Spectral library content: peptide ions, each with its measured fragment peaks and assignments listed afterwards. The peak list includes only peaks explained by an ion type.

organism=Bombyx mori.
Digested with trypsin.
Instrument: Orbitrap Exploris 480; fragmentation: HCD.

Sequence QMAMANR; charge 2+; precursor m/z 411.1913
(101.0710,16) = a1
(104.0529,21) = Imm-M
(112.0873,6) = Imm-R-17
(158.0922,6) = y1-17
(175.0901,12) = MA-28 internal
(175.1189,33) = y1
(186.0877,3) = AN internal
(203.0848,8) = MA internal
(232.1111,10) = a2
(242.0961,16) = b2-18
(243.0775,7) = b2-17
(260.1065,4) = b2
(272.1350,9) = y2-17
(289.1626,12) = y2
(313.1325,6) = b3-18
(314.1163,13) = b3-17
(331.1439,3) = b3
(343.1731,9) = y3-17
(360.1995,65) = y3
(402.1866,35) = p-18(2+)
(444.1747,3) = b4-18
(474.2160,4) = y4-17
(491.2401,44) = y4
(545.2539,5) = y5-17
(562.2772,100) = y5
(693.3171,17) = y6
Reliability: secure, 99%

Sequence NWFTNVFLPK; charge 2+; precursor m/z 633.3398
(147.1131,16) = y1
(159.0917,54) = Imm-W
(214.1193,5) = NV internal
(216.0983,5) = TN internal
(226.1555,10) = y2-18
(244.1658,72) = y2
(273.1349,100) = a2
(283.1195,8) = b2-18
(284.1028,12) = b2-17
(301.1299,25) = b2
(315.1663,16) = TNV internal
(357.2505,18) = y3
(361.1859,8) = NVF internal
(363.1670,5) = FTN internal
(448.1974,10) = b3
(462.2353,23) = FTNV internal
(474.2773,3) = y8-18(2+)
(603.3931,4) = y5
(717.4383,6) = y6
(818.4789,19) = y7
(965.5457,28) = y8
Reliability: secure, 98%

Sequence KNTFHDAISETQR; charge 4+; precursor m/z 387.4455
(158.0933,9) = y1-17
(175.1192,63) = y1
(189.0876,6) = SE-28 internal
(199.0715,8) = SE-18 internal
(202.6159,9) = y3(2+)
(217.0830,9) = SE internal
(226.1196,11) = b2-17
(230.1137,9) = TQ internal
(253.0935,14) = HD internal
(285.1340,6) = FH internal
(286.1514,46) = y2-17
(301.6493,6) = y5-18(2+)
(303.1779,78) = y2
(306.1523,9) = b5-17(2+)
(314.6643,11) = b5(2+)
(324.1319,6) = HDA internal
(363.1709,5) = b6-18(2+)
(363.6645,50) = b6-17(2+)
(372.1776,93) = b6(2+)
(399.1839,27) = b7-17(2+)
(400.1644,5) = FHD internal
(404.2261,100) = y3
(407.6961,74) = b7(2+)
(437.2162,6) = HDAI internal
(464.2389,6) = b8(2+)
(474.2372,5) = b4-17
(491.2572,7) = b4
(498.7487,8) = b9-18(2+)
(515.2582,46) = y4-18
(533.2697,20) = y4
(602.2902,37) = y10(2+)
(620.3027,10) = y5
(628.3225,6) = b5
(743.3519,9) = b6
(797.3641,6) = b7-17
(814.3880,22) = b7
Reliability: secure, 99%

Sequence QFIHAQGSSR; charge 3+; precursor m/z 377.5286
(120.0808,80) = Imm-F
(158.0924,25) = y1-17
(175.1197,78) = y1
(245.1244,19) = y2-17
(254.6372,45) = b4-18(2+)
(258.1205,31) = b2-18
(262.1517,37) = y2
(322.1887,14) = IHA internal
(349.1844,25) = y3
(371.2094,29) = b3-18
(371.6827,71) = y7(2+)
(406.2047,100) = y4
(508.2693,17) = b4-18
(509.2544,32) = b4-17
(516.2551,24) = y5-18
(517.2437,58) = y5-17
(534.2656,50) = y5
(580.2934,14) = b5-17
(588.2726,26) = y6-17
(597.3154,17) = b5
(605.2996,97) = y6
(742.3683,12) = y7
Reliability: secure, 99%

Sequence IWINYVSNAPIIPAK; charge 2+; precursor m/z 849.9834
(159.0918,22) = Imm-W
(169.0974,6) = AP internal
(183.1493,7) = PI-28 internal
(200.1401,5) = y2-18
(211.1448,8) = PI internal
(218.1502,11) = y2
(228.1346,14) = IN internal
(250.1181,6) = NY-28 internal
(272.1761,48) = a2
(278.1136,11) = NY internal
(297.1936,4) = y3-18
(300.1710,82) = b2
(315.2032,100) = y3
(324.2292,7) = PII internal
(377.1842,8) = NYV internal
(391.1985,15) = INY internal
(413.2560,6) = b3
(428.2886,11) = y4
(577.2774,8) = WINY internal
(638.4240,24) = y6
(690.3672,5) = b5
(709.4633,8) = y7
(823.5078,5) = y8
(910.5370,30) = y9
(1009.6060,23) = y10
(1061.5349,6) = b9
(1172.6692,10) = y11
(1286.7141,21) = y12
(1399.7980,11) = y13
Reliability: secure, 99%